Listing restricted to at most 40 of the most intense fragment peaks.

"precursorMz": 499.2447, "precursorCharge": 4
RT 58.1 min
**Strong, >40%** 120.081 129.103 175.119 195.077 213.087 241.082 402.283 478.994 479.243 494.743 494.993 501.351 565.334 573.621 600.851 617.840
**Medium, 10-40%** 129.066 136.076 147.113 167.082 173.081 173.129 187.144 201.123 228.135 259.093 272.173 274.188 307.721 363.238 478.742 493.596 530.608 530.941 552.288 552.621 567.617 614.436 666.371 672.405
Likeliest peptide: QEEEM(+15.99)MAKEEELVKVR
ID confidence: 90%
Not ruled out: QEEEMM(+15.99)AKEEELVKVR (5%)
Same sequence; the site is what is uncertain.
Modifications: oxidation on M5 | Mass error: +0.0 ppm | Intensity explained: 47% | Bonds covered: 9 of 15 | Organism: Homo sapiens | Order not fixed by the main ion series: Q1-E4, K8-E11
Ions assigned for the leading candidate: [(402.283, "y3"), (494.993, "prec-NH3^4"), (501.351, "y4"), (494.743, "prec-H2O^4"), (241.082, "b2-NH3"), (175.119, "y1"), (600.851, "y10^2"), (565.334, "y9^2"), (274.188, "y2"), (493.596, "y12^3"), (614.436, "y5"), (666.371, "y11^2"), (363.238, "y6-H2O^2"), (259.093, "internal-EE"), (307.721, "y5^2")]

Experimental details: The sample originates from Homo sapiens. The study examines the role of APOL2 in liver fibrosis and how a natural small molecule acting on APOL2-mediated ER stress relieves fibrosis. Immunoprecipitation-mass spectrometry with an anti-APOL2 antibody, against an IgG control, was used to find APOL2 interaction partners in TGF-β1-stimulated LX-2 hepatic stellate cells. Recorded for this sample: strain: LX-2; material: cell lysate; treatment: TGF-β1. Digestion of the proteins employed trypsin. MS/MS on Q Exactive, fragmentation by HCD.